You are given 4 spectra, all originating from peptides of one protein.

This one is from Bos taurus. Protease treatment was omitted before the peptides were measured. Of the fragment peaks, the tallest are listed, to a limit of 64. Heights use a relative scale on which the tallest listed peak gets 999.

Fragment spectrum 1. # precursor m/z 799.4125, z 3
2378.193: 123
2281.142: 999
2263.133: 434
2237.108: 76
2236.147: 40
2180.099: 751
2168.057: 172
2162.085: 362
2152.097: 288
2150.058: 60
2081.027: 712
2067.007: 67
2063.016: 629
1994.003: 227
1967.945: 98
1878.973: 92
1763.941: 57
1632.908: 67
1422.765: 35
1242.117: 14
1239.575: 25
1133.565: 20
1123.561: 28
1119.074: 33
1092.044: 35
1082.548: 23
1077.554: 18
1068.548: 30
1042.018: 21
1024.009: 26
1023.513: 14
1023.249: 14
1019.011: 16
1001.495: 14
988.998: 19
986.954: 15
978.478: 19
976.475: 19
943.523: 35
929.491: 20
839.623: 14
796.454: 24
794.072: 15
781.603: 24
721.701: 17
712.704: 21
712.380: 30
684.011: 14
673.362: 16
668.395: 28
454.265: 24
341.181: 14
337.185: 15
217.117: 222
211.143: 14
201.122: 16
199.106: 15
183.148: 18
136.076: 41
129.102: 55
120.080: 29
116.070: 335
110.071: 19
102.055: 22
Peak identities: 110.071 (Imm-H), 116.070 (y1), 120.080 (Imm-F), 183.148 (a2), 199.106 (y2-18), 201.122 (VT internal), 211.143 (b2), 217.117 (y2), 341.181 (PDK internal), 454.265 (b4), 668.395 (b6), 796.454 (b7), 943.523 (b8), 988.998 (b17-17(2+)), 1422.765 (b12), 1632.908 (b14), 1763.941 (b15), 1878.973 (b16), 1994.003 (b17), 2063.016 (b18-18), 2081.027 (b18), 2152.097 (a19), 2162.085 (b19-18), 2168.057 (y19-18), 2180.099 (b19), 2263.133 (b20-18), 2281.142 (b20)
Putative peptide: LPDKTLQFVKDHPLMDDSVTP
Confidence: 0.99

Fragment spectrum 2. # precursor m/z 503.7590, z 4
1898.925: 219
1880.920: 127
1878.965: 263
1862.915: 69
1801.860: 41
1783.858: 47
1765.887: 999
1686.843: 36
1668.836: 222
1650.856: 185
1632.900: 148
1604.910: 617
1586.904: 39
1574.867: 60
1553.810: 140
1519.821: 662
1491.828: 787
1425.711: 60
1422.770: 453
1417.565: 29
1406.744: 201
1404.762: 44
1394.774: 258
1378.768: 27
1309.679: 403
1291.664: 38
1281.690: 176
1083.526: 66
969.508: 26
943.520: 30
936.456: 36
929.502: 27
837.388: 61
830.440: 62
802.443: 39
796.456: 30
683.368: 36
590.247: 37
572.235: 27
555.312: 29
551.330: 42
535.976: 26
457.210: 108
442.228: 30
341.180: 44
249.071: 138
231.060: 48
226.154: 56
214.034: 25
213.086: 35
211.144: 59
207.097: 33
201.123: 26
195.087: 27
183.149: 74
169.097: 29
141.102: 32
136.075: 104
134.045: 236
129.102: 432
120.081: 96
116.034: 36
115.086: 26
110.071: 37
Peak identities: 110.071 (Imm-H), 116.034 (y1-18), 120.081 (Imm-F), 134.045 (y1), 183.149 (a2), 211.144 (b2), 231.060 (y2-18), 249.071 (y2), 341.180 (PDK internal), 442.228 (PDKT internal), 457.210 (PLMD internal), 555.312 (b5), 572.235 (y5-18), 590.247 (y5), 683.368 (PDKTLQ internal), 796.456 (b7), 943.520 (b8), 1394.774 (a12), 1404.762 (b12-18), 1422.770 (b12), 1491.828 (a13), 1519.821 (b13), 1604.910 (a14), 1632.900 (b14), 1668.836 (y14-18), 1686.843 (y14), 1783.858 (y15-18), 1801.860 (y15), 1878.965 (b16), 1880.920 (y16-18), 1898.925 (y16)
Putative peptide: LPDKTLQFVKDHPLMDD
Confidence: 0.99

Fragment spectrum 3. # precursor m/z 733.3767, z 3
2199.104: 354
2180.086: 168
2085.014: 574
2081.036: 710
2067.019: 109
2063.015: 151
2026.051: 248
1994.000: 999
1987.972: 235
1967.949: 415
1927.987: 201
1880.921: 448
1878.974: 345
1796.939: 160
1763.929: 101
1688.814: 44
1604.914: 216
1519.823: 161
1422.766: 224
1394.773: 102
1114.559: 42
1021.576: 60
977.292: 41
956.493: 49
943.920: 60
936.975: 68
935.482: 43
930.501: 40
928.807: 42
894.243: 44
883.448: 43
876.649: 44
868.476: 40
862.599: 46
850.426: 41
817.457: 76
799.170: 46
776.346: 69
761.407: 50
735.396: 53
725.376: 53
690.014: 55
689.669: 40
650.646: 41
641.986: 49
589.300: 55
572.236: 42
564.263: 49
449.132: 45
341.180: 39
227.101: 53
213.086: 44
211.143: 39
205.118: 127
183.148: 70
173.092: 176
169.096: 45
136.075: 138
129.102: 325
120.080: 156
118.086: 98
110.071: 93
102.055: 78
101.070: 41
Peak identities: 101.070 (Imm-Q), 110.071 (Imm-H), 118.086 (y1), 120.080 (Imm-F), 183.148 (a2), 205.118 (y2), 211.143 (b2), 213.086 (PD internal), 341.180 (PDK internal), 449.132 (MDDS internal), 572.236 (PLMDD internal), 776.346 (y7), 936.975 (y16(2+)), 1394.773 (a12), 1422.766 (b12), 1519.823 (b13), 1763.929 (b15), 1878.974 (b16), 1987.972 (y17), 1994.000 (b17), 2063.015 (b18-18), 2067.019 (y18-18), 2081.036 (b18), 2085.014 (y18)
Putative peptide: LPDKTLQFVKDHPLMDDSV
Confidence: 0.99

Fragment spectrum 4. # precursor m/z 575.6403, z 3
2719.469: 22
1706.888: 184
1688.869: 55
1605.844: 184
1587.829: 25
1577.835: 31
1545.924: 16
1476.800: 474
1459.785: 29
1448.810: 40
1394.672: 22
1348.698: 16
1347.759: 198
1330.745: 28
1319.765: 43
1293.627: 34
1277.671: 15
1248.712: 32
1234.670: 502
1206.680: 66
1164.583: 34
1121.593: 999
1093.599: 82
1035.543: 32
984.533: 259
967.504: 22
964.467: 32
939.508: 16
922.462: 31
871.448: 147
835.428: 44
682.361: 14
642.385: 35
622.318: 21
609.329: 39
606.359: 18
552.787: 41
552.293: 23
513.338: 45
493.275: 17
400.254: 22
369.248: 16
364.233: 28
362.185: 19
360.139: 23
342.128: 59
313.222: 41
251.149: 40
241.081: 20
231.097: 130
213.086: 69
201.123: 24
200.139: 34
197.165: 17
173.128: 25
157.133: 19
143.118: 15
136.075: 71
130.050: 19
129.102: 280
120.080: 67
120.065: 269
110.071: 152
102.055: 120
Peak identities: 102.055 (y1-18), 110.071 (Imm-H), 120.065 (y1), 173.128 (IS-28 internal), 200.139 (b2), 201.123 (IS internal), 231.097 (y2-18), 251.149 (IH internal), 313.222 (b3), 360.139 (y3-18), 362.185 (y6-18(2+)), 364.233 (IHI internal), 400.254 (b4), 493.275 (HIIE internal), 513.338 (b5), 552.293 (b10-18(2+)), 552.787 (b10-17(2+)), 609.329 (b11-17(2+)), 642.385 (b6), 871.448 (b8), 967.504 (b9-17), 984.533 (b9), 1093.599 (a10), 1121.593 (b10), 1206.680 (a11), 1234.670 (b11), 1319.765 (a12), 1347.759 (b12), 1394.672 (y12-18), 1448.810 (a13), 1459.785 (b13-17), 1476.800 (b13), 1587.829 (b14-18), 1605.844 (b14)
Putative peptide: KAISLENDIHIIEET
Confidence: 0.99

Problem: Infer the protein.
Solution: Semaphorin-4D (SEMA4D, A0A3Q1LQU8).

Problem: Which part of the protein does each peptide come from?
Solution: LPDKTLQFVKDHPLMDD (386-402), LPDKTLQFVKDHPLMDDSV (386-404), LPDKTLQFVKDHPLMDDSVTP (386-406), KAISLENDIHIIEET (450-464).

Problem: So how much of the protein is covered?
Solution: Of 863 residues, they cover 36 (4%).